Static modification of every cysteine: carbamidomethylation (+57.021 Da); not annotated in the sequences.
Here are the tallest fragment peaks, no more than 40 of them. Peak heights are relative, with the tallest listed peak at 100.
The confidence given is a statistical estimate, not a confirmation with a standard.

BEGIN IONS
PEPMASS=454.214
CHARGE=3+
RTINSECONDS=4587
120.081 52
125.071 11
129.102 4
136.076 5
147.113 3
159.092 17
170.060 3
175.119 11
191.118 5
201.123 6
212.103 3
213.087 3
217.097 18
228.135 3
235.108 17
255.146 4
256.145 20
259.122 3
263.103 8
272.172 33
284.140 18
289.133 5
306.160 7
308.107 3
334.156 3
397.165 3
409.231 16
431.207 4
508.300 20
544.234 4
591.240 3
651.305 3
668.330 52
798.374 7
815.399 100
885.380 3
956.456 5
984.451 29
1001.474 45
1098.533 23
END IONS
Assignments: 815.40 -> y6, 120.08 -> immonium F, 668.33 -> y5, 1001.47 -> y7, 272.17 -> y2, 984.45 -> y7-NH3, 1098.53 -> y8, 256.15 -> internal PW-CO, 508.30 -> y4, 284.14 -> internal PW, 235.11 -> a2, 159.09 -> immonium W, 409.23 -> y3, 175.12 -> y1, 263.10 -> b2, 306.16 -> internal WF-CO, 798.37 -> y6-NH3, 255.15 -> y2-NH3, 544.23 -> internal FCVH, 431.21 -> internal PWF, 308.11 -> internal FC, 397.17 -> internal CVH, 591.24 -> internal PWFC, 334.16 -> internal WF, 651.31 -> y5-NH3, 213.09 -> internal DP
Possible sequences:
- FDPWFCVHPR (firm, 99%)
PTMs: only the fixed ones | Calculated monoisotopic mass: 1359.6183 Da | Share of listed intensity explained: 87% | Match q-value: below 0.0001 | From protein: Uncharacterized protein (g.48672, A0A1B6GK46) | Location: 56-65 | Stretches of unproven order: F1-D2

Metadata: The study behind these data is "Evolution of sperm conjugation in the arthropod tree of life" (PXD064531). Sample conditions: organism: Cuerna striata; material: spermatostyles (pooled from several males); extract: SDS-PAGE gel slice, in-gel tryptic digest; fraction: gel slice 3. Proteins were proteolysed with trypsin. Data acquired on Orbitrap Fusion Lumos.